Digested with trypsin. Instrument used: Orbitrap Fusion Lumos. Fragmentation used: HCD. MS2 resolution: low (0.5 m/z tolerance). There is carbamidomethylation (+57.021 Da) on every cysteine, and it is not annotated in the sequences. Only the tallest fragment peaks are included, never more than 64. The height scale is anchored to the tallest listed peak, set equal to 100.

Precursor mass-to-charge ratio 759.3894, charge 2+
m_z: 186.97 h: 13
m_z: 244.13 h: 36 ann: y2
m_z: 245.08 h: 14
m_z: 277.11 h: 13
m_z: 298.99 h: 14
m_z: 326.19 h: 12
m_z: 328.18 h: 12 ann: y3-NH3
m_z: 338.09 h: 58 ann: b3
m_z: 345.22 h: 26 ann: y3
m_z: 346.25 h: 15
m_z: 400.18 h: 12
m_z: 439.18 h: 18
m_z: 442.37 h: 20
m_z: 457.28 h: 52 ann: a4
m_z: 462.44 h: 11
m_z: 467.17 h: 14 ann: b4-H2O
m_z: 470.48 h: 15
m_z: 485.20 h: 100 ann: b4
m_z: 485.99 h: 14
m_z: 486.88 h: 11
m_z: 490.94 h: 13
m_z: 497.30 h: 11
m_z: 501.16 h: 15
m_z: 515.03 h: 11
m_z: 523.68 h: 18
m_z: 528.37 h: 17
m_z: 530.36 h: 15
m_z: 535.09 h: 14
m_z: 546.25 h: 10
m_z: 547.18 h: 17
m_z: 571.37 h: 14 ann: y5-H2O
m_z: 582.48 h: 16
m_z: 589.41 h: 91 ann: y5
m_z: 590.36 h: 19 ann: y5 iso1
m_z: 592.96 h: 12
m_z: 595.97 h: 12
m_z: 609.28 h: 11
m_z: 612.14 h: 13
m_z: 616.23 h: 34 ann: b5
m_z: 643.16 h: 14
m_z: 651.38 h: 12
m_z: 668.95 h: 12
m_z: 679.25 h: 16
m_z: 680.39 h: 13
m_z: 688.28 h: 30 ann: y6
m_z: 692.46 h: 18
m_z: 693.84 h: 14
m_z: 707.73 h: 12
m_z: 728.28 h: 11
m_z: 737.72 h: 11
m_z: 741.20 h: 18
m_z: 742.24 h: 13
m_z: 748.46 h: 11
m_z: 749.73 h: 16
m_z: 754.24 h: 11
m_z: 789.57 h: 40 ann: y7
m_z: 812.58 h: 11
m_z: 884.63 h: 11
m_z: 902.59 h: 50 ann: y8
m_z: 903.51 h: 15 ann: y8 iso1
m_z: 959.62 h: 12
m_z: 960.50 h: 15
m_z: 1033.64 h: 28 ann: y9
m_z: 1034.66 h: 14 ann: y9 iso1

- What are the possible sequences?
  1. (pyro)-QPEFMLTVPFTPK (99%)

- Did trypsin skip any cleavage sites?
  It has none.

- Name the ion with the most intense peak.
  m/z 485.20 is due to b4, that is, the first 4 residues (QPEF), charge 1+.

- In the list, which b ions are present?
  b3, b4 and b5.